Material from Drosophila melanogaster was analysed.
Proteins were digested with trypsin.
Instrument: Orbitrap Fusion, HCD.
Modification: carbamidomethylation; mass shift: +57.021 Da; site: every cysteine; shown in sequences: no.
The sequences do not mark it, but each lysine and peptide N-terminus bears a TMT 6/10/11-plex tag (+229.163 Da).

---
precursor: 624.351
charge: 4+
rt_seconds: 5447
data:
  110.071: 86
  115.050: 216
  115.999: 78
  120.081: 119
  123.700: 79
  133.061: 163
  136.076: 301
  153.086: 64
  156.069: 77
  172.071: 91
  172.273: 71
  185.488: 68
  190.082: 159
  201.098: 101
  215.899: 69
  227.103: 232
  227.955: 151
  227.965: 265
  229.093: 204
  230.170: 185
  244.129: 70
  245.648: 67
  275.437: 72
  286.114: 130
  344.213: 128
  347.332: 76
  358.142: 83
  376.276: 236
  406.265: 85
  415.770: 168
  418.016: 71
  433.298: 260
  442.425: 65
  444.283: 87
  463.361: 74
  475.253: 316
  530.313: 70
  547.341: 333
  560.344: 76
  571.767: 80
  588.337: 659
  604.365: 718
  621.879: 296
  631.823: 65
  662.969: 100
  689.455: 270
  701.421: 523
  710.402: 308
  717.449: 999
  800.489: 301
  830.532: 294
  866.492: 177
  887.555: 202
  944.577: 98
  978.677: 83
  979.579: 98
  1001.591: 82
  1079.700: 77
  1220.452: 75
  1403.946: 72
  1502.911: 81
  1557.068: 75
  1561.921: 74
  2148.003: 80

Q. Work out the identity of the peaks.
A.
376.276	y1
433.298	y2
547.341	y3
710.402	y4
866.492	y6
979.579	y7
344.213	b1
475.253	b2
588.337	b3
701.421	b4
800.489	b5
530.313	y3-NH3
560.344	a3
358.142	internal PEM
136.076	immonium Y
230.170	intact tag

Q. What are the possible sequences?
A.
1. NMIIVPEMTGSIIGVYNGK 0.99